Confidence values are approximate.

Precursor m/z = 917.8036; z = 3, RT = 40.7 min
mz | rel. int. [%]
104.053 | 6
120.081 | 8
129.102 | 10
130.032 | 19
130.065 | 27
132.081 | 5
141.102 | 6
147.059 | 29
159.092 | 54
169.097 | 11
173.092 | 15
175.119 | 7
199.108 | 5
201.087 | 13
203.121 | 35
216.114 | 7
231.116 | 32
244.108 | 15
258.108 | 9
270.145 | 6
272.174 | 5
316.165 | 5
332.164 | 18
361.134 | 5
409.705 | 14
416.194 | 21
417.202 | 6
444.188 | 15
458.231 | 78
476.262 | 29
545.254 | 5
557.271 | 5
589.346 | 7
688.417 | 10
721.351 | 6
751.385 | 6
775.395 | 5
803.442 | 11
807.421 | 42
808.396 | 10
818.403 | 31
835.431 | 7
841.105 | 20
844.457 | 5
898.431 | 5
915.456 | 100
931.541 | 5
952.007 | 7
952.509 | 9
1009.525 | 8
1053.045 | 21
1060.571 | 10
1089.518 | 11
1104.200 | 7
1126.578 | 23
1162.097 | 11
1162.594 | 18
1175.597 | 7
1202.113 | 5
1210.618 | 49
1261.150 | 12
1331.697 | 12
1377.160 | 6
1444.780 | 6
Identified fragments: y1 +R = 175.12, y4 +PFG = 476.26, y5 +I = 589.35, y6 +V = 688.42, y7 +D = 803.44, y8 +K = 931.54, y9 +E = 1060.57, y10 +D = 1175.60, y12 +GV = 1331.70, y13 +L = 1444.78, y17²⁺ = 952.01, y18²⁺ +D = 1009.53, y19²⁺ +S = 1053.05, y20²⁺ +F = 1126.58, y21²⁺ +A = 1162.10, y22²⁺ +P = 1210.62, y23²⁺ +T = 1261.15, b2 +MV = 231.12, b3 +T = 332.16, y22-NH3²⁺ = 1202.11, a2 = 203.12, int(TPA) = 270.15, int(PAF) = 316.17, M immonium = 104.05, F immonium = 120.08, y17²⁺ isotope = 952.51, y21²⁺ isotope = 1162.59
Match: MVTPAFSDCINKLGVDEKDVIPFGR
ID confidence: near certain
Modified residues: none
Matched intensity: 37%
Backbone bonds with an ion: 17 of 24
Residues the ladder does not order: M1-V2, C9-K12, G14-V15, P22-G24

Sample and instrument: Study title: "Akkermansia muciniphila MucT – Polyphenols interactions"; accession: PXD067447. Origin (species): Akkermansia muciniphila ATCC BAA-835. The sample: strain: MucT (ATCC BAA-835); material: cells; medium: basal medium; treatment: vehicle control; time: 12 h. Digest: trypsin. The fragmentation method was HCD, and the measurements were made on Orbitrap Exploris 480.